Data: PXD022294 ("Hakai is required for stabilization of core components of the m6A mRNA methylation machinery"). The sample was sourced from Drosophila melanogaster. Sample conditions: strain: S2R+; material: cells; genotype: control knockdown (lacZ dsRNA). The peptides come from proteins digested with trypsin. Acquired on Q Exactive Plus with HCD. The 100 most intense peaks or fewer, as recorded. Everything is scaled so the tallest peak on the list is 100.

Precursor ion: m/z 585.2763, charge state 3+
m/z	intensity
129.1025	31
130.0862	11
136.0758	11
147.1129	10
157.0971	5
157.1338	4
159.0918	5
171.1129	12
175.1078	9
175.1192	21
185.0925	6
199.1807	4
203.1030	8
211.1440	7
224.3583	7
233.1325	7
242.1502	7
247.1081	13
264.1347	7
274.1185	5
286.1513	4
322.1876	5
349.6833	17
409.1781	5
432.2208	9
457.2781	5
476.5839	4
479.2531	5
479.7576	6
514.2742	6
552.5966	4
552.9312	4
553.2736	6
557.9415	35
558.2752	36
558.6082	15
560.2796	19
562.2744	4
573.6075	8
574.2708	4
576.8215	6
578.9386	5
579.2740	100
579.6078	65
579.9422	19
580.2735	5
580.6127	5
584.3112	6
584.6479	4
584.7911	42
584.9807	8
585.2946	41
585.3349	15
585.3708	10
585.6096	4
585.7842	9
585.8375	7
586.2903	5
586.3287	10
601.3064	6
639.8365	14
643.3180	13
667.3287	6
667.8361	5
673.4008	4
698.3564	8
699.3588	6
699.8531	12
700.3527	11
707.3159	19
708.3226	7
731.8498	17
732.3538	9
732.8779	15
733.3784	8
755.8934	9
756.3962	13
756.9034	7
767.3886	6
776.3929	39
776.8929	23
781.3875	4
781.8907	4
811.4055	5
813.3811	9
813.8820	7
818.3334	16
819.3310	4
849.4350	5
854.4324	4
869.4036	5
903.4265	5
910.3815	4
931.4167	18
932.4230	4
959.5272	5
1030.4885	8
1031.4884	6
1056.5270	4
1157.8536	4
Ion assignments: 175.1192 (y1), 432.2208 (y3), 560.2796 (y4), 707.3159 (y5), 667.3287 (y10++), 731.8498 (y11++), 813.3811 (y12++), 286.1513 (y2-H2O), 643.3180 (y5-CH4SO), 699.8531 (y11-CH4SO++), 781.3875 (y12-CH4SO++), 274.1185 (b2-H2O), 818.3334 (b6-NH3), 409.1781 (b6-H2O++), 931.4167 (b7-NH3), 1030.4885 (b8-NH3), 264.1347 (a2), 579.2740 (precursor-H2O+++), 136.0758 (immonium Y), 579.6078 (precursor-H2O+++ isotope), 579.9422 (precursor-H2O+++ 2nd isotope), 580.2735 (precursor-H2O+++ 3rd isotope), 667.8361 (y10++ isotope), 700.3527 (y11-CH4SO++ isotope), 708.3226 (y5 isotope), 732.3538 (y11++ isotope), 781.8907 (y12-CH4SO++ isotope), 813.8820 (y12++ isotope), 819.3310 (b6-NH3 isotope), 932.4230 (b7-NH3 isotope), 1031.4884 (b8-NH3 isotope)
Rank 1: QYEERELVM(ox)QQER
Posterior probability: 99%
Modified residues: oxidation on M9
Calculated monoisotopic mass: 1752.8101 Da
Precursor error: -1.7 ppm
Matched intensity: 40%
Bonds covered: 7 of 12
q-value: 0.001
Source protein: Structural maintenance of chromosomes protein (SMC1, Q9VCD8)
Residues whose order the peaks leave open: E4-V8, Q11-E12